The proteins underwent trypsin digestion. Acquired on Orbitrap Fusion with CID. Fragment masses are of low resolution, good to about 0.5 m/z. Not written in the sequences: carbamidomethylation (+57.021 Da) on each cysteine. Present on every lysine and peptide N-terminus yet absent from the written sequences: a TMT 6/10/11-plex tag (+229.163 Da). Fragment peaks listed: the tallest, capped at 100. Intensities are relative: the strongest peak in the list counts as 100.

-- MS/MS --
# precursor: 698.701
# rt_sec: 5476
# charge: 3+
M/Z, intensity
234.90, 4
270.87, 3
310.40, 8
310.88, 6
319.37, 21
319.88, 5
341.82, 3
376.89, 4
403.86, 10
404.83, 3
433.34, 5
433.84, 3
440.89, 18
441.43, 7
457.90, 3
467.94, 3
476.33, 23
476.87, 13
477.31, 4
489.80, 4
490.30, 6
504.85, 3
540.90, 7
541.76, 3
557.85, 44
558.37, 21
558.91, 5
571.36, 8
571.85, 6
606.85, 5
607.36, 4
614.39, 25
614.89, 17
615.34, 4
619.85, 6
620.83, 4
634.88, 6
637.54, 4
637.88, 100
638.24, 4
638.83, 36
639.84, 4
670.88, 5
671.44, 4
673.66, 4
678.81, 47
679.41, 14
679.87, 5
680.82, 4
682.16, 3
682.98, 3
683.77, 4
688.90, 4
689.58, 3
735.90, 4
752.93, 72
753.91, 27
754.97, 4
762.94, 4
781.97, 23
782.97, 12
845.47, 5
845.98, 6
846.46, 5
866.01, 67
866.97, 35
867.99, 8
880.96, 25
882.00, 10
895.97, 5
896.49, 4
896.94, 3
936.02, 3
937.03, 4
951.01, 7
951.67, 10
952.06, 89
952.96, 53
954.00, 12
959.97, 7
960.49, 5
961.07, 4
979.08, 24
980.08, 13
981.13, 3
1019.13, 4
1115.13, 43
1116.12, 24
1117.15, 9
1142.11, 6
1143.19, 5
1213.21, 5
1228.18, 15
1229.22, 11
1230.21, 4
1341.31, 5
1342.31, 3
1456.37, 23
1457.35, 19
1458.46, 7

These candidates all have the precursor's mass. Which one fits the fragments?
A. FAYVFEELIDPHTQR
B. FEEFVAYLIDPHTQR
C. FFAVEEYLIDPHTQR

Option B. Matched b and y ions per candidate: 18 for A, 26 for B and 21 for C.

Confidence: 0.99
Matched peaks: 637.88 y5; 952.06 b6; 752.93 y6; 866.01 y7; 952.96 b6 iso1; 557.85 b7++; 1115.13 b7; 866.97 y7 iso1; 753.91 y6 iso1; 880.96 b5; 614.39 b8++; 1116.12 b7 iso1; 979.08 y8; 781.97 b4; 476.33 b6++; 1456.37 b10; 319.37 y5++; 1457.35 b10 iso1; 440.89 b5++; 1228.18 b8; 980.08 y8 iso1; 782.97 b4 iso1; 1229.22 b8 iso1; 951.67 b14-NH3++ or b14-H2O++; 403.86 y3; 882.00 b5 iso1; 571.36 y9++; 540.90 y4; 1142.11 y9; 634.88 b3; 1213.21 y10; 1143.19 y9 iso1; 1341.31 b9; 433.34 y7++; 735.90 y6-NH3; 1342.31 b9 iso1; 404.83 y3 iso1; 541.76 y4 iso1